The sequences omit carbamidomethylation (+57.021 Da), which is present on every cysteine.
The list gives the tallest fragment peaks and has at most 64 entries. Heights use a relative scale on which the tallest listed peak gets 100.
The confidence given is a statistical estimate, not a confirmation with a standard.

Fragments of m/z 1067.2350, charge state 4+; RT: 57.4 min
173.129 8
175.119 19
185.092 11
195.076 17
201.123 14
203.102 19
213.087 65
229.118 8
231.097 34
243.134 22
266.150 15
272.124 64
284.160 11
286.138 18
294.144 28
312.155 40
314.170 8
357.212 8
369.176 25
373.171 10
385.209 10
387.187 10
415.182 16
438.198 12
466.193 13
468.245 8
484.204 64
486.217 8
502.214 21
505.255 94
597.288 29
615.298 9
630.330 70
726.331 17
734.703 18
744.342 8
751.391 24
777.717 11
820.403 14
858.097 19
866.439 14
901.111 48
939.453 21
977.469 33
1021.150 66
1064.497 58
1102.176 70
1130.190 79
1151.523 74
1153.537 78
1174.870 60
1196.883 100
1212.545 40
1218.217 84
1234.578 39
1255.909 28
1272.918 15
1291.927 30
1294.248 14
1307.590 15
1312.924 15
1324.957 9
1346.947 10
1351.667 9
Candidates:
1) ETVGDLEAMNEM(+15.99)NDELQENARETELELREQLDMAGAR, low, 50%
2) ETVGDLEAM(+15.99)NEMNDELQENARETELELREQLDMAGAR, low, 45%
Too few site-determining ions to place the modification firmly.
Protein's organism: Homo sapiens
Peak labels for the first candidate: int. TV-CO at 173.129 | y1 at 175.119 | int. TV at 201.123 | a2 at 203.102 | b2-H2O at 213.087 | int. DL at 229.118 | b2 at 231.097 | int. LE at 243.134 | int. VGD at 272.124 | int. GDL at 286.138 | b3-H2O at 312.155 | int. LEA at 314.170 | b4-H2O at 369.176 | int. TVGD at 373.171 | int. VGDL at 385.209 | b4 at 387.187 | int. GDLE at 415.182 | b5-H2O at 484.204 | int. DELQ at 486.217 | b5 at 502.214 | y5 at 505.255 | b6-H2O at 597.288 | b6 at 615.298 | y11^2 at 630.330 | b7-H2O at 726.331 | y19^3 at 734.703 | b7 at 744.342 | y13^2 at 751.391 | y20^3 at 777.717 | y21^3 at 820.403 | y22^3 at 858.097 | y15^2 at 866.439 | y23^3 at 901.111 | y24^3 at 939.453 | y25^3 at 977.469 | y30^3 at 1174.870 | y34^3 at 1312.924

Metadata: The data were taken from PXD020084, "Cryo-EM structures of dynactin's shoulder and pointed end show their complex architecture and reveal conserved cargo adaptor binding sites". Species sampled: Homo sapiens. Conditions of this sample: run type: fraction series; material: purified dynactin complex from brain; treatment: BS3 crosslinking; dose: 1.5 mM BS3; time: 2 hours crosslinking at 4 °C; extract: peptide size exclusion crosslink enrichment; fraction: SEC fraction 8. Digestion: trypsin. Instrument: Orbitrap Fusion Lumos.